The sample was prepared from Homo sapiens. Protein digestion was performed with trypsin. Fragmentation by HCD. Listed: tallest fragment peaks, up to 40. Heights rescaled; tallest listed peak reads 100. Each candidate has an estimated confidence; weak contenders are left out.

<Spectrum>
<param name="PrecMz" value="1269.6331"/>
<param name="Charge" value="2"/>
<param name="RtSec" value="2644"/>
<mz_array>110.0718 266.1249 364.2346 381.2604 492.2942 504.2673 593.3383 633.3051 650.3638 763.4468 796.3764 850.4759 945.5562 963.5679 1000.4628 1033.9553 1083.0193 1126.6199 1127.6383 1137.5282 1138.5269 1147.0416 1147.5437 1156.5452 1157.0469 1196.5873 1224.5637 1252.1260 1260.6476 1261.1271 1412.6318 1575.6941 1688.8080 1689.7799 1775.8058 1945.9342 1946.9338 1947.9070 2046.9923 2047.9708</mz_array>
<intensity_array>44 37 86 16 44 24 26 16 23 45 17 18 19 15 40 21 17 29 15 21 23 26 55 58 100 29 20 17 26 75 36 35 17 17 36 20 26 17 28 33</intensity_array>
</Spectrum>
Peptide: LLHQTGLSLYSTSHGFYEEEVK
Reliability: 0.99
Alternative assignments: none
Mods: none | Calculated monoisotopic mass: 2537.2438 Da | Precursor error: +3.1 ppm | Share of listed intensity explained: 88% | Species: Homo sapiens | Order taken from the database: S11-T12, G15-F16
Matched peaks:
1157.0469,y20²⁺ iso1
364.2346,b3
1261.1271,precursor-NH3²⁺
1156.5452,y20²⁺
1147.5437,y20-H2O²⁺
763.4468,b7
110.0718,immonium H
492.2942,b4
1000.4628,y8
266.1249,HQ internal
1412.6318,y12
1775.8058,y15
1575.6941,y13
1126.6199,b10
1196.5873,b21²⁺
2046.9923,y18
1946.9338,y17 iso1
593.3383,b5
1147.0416,b20²⁺
1260.6476,precursor-H2O²⁺
504.2673,y4
650.3638,b6
1138.5269,b20-NH3²⁺
1137.5282,y9
1945.9342,y17
1224.5637,y10
945.5562,b9-H2O
850.4759,b8
796.3764,y6
1688.8080,y14
633.3051,y5
963.5679,b9